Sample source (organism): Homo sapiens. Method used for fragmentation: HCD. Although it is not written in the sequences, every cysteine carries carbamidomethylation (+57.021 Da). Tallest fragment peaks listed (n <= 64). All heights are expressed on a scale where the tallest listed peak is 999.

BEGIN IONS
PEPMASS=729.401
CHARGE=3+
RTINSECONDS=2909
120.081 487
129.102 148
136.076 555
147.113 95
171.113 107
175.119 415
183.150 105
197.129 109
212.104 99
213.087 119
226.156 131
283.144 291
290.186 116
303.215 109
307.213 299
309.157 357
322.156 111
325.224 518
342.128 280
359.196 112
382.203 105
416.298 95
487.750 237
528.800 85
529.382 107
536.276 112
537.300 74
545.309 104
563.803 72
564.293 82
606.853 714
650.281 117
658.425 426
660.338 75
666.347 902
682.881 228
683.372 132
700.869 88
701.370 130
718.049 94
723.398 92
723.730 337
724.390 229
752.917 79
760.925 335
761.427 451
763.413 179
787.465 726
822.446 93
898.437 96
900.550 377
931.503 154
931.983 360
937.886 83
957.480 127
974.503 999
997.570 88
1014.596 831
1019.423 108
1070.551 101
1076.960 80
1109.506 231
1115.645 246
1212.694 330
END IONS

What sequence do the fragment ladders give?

From precursor m/z 729.401 and charge 3+, the neutral mass comes to 2185.181 Da.

y series | from C-terminus | start H2O + H+ (19.018):
y1 175.119: +156.101 = R
y2 303.215: +128.096 = K
y3 416.298: +113.083 = L/I
y4 529.382: +113.084 = L/I
y5 658.425: +129.043 = E
y6 787.465: +129.040 = E
y7 900.550: +113.085 = L/I
y8 1014.596: +114.046 = N
y9 1115.645: +101.049 = T
y10 1212.694: +97.049 = P
Whole peptide (MH+) minus the last y ion: 973.49 = an unresolved gap

b series | from N-terminus | start H+ (1.007):
b2 226.156: +225.149 = a gap that fits K + P (order open)
b3 325.224: +99.068 = V
b5 537.300: +212.076 = a gap that fits D + P (order open)
b6 666.347: +129.047 = E
b? 974.503: +308.156 = an unresolved gap

Combined: [gap 225.149]V[gap 212.076]E[gap 308.156]PTNLEELLKR. These steps give only the mass of each gap. Any L could be I.

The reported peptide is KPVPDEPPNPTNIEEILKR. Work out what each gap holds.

- KP: calculated 225.148, observed 225.149
- PD: calculated 212.080, observed 212.076
- PPN: calculated 308.148, observed 308.156
The whole peptide comes to 2185.174 Da, against 2185.181 measured.

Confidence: 99%
Peak labels: 175.119 (y1); 197.129 (int PV); 212.104 (int PN); 213.087 (int PD); 226.156 (b2); 303.215 (y2); 307.213 (b3-H2O); 309.157 (int PPN); 325.224 (b3); 342.128 (int PDE); 382.203 (b7++); 416.298 (y3); 487.750 (b9++); 529.382 (y4); 536.276 (b10++); 537.300 (b5); 606.853 (y10++); 650.281 (int PDEPPN); 658.425 (y5); 666.347 (b6); 723.398 (p-H2O+++); 723.730 (p-NH3+++); 760.925 (y13++); 761.427 (y13++ iso1); 787.465 (y6); 900.550 (y7); 957.480 (b9-NH3); 974.503 (b9); 997.570 (y8-NH3); 1014.596 (y8); 1115.645 (y9); 1212.694 (y10)